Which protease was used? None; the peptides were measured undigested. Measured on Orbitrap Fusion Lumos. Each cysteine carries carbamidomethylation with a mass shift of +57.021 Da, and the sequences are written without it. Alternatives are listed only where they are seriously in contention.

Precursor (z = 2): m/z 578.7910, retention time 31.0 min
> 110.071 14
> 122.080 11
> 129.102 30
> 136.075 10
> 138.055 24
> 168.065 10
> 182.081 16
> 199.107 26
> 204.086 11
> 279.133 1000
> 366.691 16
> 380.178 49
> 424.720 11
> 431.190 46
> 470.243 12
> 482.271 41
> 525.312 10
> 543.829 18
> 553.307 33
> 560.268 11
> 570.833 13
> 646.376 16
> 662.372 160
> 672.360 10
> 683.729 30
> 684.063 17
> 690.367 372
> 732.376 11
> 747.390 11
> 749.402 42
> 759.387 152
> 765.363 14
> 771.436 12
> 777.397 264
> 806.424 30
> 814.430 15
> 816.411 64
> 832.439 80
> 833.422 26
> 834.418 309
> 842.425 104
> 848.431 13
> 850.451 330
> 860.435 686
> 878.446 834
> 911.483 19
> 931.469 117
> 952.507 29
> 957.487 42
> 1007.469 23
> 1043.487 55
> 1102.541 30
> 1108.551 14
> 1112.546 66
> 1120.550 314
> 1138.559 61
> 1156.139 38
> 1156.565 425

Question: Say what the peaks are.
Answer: y1 +Y 182.081, y2 +P 279.133, y3 +T 380.178, y9 1043.487, b4 482.271, b5 +A 553.307, b6 +H 690.367, b7 +S 777.397, b8 +T 878.446, b6-18 672.360, b7-18 759.387, b8-18 860.435, b9-18 957.487, a5 525.312, a6 662.372, a7 749.402, a8 850.451, precursor 1156.565, TP internal 199.107, H immonium 110.071, Y immonium 136.075

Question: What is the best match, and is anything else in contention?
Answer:
- LPRDAHSTPY - near certain, 99%